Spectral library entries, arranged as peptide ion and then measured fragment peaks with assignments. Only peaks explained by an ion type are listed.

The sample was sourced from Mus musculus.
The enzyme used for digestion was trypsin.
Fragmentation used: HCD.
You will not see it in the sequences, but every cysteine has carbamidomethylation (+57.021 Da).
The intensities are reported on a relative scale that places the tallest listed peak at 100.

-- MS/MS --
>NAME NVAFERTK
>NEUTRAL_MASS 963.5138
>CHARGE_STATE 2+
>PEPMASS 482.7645
     Peak       m/z        RA       Ion
---------------------------------------
        1   120.081        47     imm F
        2   129.102        64    y1-H2O
        3   130.086        41    y1-NH3
        4   147.113        50        y1
        5   186.124       100        a2
        6   214.119        25        b2
        7   268.129        10    b3-NH3
        8   285.156         8        b3
        9   404.262         8        y3
       10   533.305         9        y4
       11   680.373        28        y5
       12   734.383        10    y6-NH3
       13   751.410        78        y6
Est. probability: 99%

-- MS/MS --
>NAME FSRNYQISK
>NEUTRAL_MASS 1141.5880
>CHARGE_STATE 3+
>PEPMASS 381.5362
     Peak       m/z        RA       Ion
---------------------------------------
        1   101.071         8     imm Q
        2   120.081       100     imm F
        3   129.102        33    y1-H2O
        4   130.086        18    y1-NH3
        5   136.076        17     imm Y
        6   147.113        21        y1
        7   201.124         3 internal IS
        8   207.113         3        a2
        9   216.134         6    y2-H2O
       10   234.145        23        y2
       11   244.141         2 internal SR
       12   347.229         5        y3
       13   358.183         3 internal SRN
       14   391.209         3        b3
       15   458.261         5    y4-NH3
       16   477.257         2        a4
       17   489.754         4  y8-NH3++
       18   498.267         5      y8++
       19   505.252         6        b4
       20   521.245         5 internal SRNY
       21   640.320         4        a5
       22   668.315         3        b5
       23   796.374         2        b6
Est. probability: 99%

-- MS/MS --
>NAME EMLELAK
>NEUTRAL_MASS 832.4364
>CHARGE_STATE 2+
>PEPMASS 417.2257
     Peak       m/z        RA       Ion
---------------------------------------
        1   102.055        22        a1
        2   104.053        14     imm M
        3   129.103        92    y1-H2O
        4   130.087        65    y1-NH3
        5   147.113        95        y1
        6   200.140        18    y2-H2O
        7   201.124         9    y2-NH3
        8   218.150       100        y2
        9   233.096        24        a2
       10   243.080        11    b2-H2O
       11   287.184         4      y5++
       12   314.171         6 internal ELA
       13   331.234        64        y3
       14   356.164        13    b3-H2O
       15   356.218        23 internal LEL
       16   374.175         5        b3
       17   427.254         5 internal LELA
       18   442.266        36    y4-H2O
       19   460.277        55        y4
       20   573.361        49        y5
Est. probability: 85%